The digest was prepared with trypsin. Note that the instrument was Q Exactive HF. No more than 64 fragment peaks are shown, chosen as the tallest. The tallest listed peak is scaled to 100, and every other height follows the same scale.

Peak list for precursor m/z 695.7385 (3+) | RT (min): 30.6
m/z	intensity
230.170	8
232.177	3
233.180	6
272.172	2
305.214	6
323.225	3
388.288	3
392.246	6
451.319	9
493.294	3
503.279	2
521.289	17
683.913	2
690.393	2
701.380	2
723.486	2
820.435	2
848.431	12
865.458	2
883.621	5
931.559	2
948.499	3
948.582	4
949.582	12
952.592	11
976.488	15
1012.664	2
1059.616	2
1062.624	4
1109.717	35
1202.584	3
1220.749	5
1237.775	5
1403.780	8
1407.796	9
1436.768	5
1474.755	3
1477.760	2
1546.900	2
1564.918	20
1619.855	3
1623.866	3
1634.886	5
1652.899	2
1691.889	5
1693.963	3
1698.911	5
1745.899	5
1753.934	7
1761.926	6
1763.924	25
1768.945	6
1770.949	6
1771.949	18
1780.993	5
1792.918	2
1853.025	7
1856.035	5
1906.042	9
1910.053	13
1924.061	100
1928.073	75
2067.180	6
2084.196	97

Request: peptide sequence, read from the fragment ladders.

The precursor is at m/z 695.7385, its charge is 3+, and its neutral mass is 2084.194 Da.

y-ion series, C-terminus onward, starting at 19.018 (water plus a proton):
y1 451.319: +432.301 = K(+304.21)
y2 883.621: +432.302 = K(+304.21)
y3 1012.664: +129.043 = E
y4 1109.717: +97.053 = P
y5 1237.775: +128.058 = Q
y 1564.918: +327.143 = a gap of unknown composition
y 1693.963: +129.045 = E
Last y ion to MH+: 391.24 = S with the terminal +304.21

Beginning at a proton (1.007), read the b ions from the N-terminus:
b1 392.246: +391.239 = S with the terminal +304.21
b2 521.289: +129.043 = E
b 848.431: +327.142 = a gap of unknown composition
b 976.488: +128.057 = Q
b 1202.584: +226.096 = a gap, perhaps E + P
b 1634.886: +432.302 = K(+304.21)
MH+ less water exceeds the last b ion by 432.30, corresponding to K(+304.21)

From these steps alone: (+304.21)-SE<gap 327.142>QPEK(+304.21)K(+304.21).

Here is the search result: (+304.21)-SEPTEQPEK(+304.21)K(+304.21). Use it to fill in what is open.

Gap 327.142 -> PTE (327.143)
The whole peptide comes to 2084.194 Da, against 2084.194 measured.

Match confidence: 99%
Explained peaks: 451.319 y1+ | 883.621 y2+ | 1012.664 y3+ | 1109.717 y4+ | 1237.775 y5+ | 683.913 y6++ | 1564.918 y8+ | 1693.963 y9+ | 392.246 b1+ | 521.289 b2+ | 848.431 b5+ | 976.488 b6+ | 1202.584 b8+ | 1634.886 b9+ | 1220.749 y5-NH3+ | 1546.900 y8-H2O+ | 503.279 b2-H2O+ | 701.380 b4-H2O+ | 493.294 a2+ | 820.435 a5+ | 948.499 a6+ | 305.214 whole tag